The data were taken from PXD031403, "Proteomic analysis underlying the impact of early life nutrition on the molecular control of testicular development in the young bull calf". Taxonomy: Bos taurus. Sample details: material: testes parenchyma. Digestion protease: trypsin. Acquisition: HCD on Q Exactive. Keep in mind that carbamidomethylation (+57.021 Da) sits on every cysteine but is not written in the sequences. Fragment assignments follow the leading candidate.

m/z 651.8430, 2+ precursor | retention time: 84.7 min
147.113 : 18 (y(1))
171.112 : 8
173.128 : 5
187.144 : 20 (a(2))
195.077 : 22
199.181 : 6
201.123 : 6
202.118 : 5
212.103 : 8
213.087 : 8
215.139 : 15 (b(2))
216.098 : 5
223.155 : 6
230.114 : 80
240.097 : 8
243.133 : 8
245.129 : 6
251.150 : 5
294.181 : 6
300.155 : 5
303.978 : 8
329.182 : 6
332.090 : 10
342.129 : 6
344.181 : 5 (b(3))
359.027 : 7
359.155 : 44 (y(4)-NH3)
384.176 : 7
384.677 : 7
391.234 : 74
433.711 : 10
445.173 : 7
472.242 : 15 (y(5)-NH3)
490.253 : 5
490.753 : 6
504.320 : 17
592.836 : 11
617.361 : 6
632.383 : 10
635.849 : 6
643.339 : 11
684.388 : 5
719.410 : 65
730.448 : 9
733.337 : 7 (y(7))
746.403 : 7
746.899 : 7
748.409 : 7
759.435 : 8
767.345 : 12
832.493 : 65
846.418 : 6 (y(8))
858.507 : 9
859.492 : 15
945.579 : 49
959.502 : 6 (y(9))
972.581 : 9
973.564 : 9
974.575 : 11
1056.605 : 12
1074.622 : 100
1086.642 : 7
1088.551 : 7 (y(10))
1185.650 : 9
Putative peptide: TLELLDELGDGK [fairly confident, 90%]
PTMs: none
Elemental formula: C56H95N13O22
Mass error: -0.0 ppm
Intensity explained: 15%
Bond coverage: 5 of 11
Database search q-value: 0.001
Source protein: Double-stranded RNA-specific adenosine deaminase (ADAR, A0AAA9S255)
Position in protein: 216-227
Neutral mass: 1301.671 Da
Apparently also in the isolation window: TQELLSQLPFK [z=2] - b(2) 230.114, y(2) 294.181, y(3) 391.234, y(4) 504.320, y(6) 719.410, y(7) 832.493, y(8) 945.579, y(9) 1074.622